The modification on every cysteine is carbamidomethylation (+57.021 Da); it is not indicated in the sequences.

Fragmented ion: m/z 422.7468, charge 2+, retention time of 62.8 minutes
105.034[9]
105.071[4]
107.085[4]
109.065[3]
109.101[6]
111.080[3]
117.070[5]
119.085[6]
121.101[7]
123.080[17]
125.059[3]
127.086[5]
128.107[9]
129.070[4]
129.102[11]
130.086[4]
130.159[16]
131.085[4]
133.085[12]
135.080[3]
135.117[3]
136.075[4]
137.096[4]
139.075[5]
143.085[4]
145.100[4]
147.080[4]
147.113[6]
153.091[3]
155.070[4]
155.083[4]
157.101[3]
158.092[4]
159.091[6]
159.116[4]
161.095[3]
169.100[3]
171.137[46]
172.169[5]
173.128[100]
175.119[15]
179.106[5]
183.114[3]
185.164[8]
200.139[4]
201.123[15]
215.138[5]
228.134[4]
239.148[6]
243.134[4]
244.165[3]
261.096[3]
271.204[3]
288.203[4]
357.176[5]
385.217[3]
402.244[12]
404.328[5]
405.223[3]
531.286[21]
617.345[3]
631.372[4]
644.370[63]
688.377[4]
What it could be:
* SILENLR | highly likely, 85%
* something unlisted | less likely, 15%
Modified residues: none
Calculated monoisotopic mass: 843.4814 Da
Matched intensity: 47%
Residues whose order the peaks leave open: S1-I2
Assigned peaks: y1-NH3 at 158.092, a2 at 173.128, y1 at 175.119, b2-H2O at 183.114, internal NL-CO at 200.139, b2 at 201.123, internal LE-CO at 215.138, internal NL at 228.134, internal LE at 243.134, y2 at 288.203, internal LEN at 357.176, y3-NH3 at 385.217, y3 at 402.244, y4 at 531.286, y5 at 644.370

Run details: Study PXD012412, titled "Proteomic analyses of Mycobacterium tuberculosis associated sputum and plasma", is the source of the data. Organisms in this study: Mycobacterium tuberculosis and Homo sapiens. Recorded for this sample: material: blood plasma; extract: FASP tryptic digest. For digestion, trypsin was used. Instrument used: Q Exactive. Fragmentation used: HCD.